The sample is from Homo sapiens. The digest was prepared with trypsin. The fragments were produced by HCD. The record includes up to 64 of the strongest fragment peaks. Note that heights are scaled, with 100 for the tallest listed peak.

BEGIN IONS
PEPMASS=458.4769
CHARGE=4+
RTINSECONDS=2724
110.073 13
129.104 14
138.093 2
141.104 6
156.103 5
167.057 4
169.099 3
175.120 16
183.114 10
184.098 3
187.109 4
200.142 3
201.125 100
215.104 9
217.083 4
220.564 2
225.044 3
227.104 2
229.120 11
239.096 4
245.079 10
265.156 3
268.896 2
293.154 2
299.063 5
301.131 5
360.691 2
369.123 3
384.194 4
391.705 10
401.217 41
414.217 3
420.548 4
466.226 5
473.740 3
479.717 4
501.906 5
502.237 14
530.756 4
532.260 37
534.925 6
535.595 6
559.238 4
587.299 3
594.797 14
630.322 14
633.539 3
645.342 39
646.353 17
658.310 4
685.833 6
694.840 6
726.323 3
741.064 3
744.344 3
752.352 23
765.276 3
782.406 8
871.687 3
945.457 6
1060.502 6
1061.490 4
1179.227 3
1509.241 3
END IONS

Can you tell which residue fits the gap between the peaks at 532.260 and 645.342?
The gap comes to 113.082. The residue that fits is leucine or isoleucine (L/I), residue mass 113.084.

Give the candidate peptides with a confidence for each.
1) DLVDEAKDYHLMPER (prob. 0.99)

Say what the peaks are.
[(175.120, "y1"), (401.217, "y3"), (532.260, "y4"), (645.342, "y5"), (782.406, "y6"), (391.705, "y6++"), (945.457, "y7"), (1060.502, "y8"), (530.756, "y8++"), (594.797, "y9++"), (630.322, "y10++"), (420.548, "y10+++"), (694.840, "y11++"), (752.352, "y12++"), (501.906, "y12+++"), (534.925, "y13+++"), (229.120, "b2"), (384.194, "y3-NH3"), (685.833, "y11-H2O++"), (201.125, "a2"), (187.109, "internal VD-CO"), (200.142, "internal AK"), (215.104, "internal VD"), (217.083, "internal DE-CO"), (227.104, "internal PE"), (245.079, "internal DE"), (301.131, "internal YH"), (414.217, "internal YHL"), (110.073, "Imm-H")]

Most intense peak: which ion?
Ion a2 is the peak at m/z 201.125: the first 2 residues (DL), charge 1+, minus CO.

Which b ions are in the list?
b2.